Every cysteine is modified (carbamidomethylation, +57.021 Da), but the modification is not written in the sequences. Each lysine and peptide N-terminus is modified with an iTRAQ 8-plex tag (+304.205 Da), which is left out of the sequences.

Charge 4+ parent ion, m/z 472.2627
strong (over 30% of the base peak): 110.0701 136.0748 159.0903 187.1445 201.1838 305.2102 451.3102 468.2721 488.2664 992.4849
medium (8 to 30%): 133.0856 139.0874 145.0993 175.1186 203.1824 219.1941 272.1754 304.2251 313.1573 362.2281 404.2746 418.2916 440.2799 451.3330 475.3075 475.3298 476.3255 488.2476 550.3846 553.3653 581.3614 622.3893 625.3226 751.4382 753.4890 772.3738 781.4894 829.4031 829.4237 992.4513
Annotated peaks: 175.1186 y1 +R | 488.2664 y4 +GQQ | 625.3226 y5 +H | 313.1573 y5++ | 772.3738 y6 +F | 829.4031 y7 +G | 992.4849 y8 +Y | 468.2721 b1 +Y | 581.3614 b2 +L | 781.4894 b4 +VT | 440.2799 a1 | 553.3653 a2 | 110.0701 H immonium | 136.0748 Y immonium | 305.2102 whole tag
First choice: YLVTLYGFHGQQR [99%]
Theoretical neutral mass: 1885.0153 Da | Bond coverage: 9 of 12 | Protein match: Tenascin XB (TNXB, A0ABI7YZP1) | Protein's organism: Felis catus | Precursor neutral mass: 1885.022 Da | Residues whose order the peaks leave open: V3-T4, G10-Q12

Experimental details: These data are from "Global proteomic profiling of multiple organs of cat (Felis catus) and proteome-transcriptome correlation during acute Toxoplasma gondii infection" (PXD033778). Origin (species): Felis catus. Sample conditions: time: 7 days post-infection. Digestion protease: trypsin. Mass spectrometer used: TripleTOF 5600.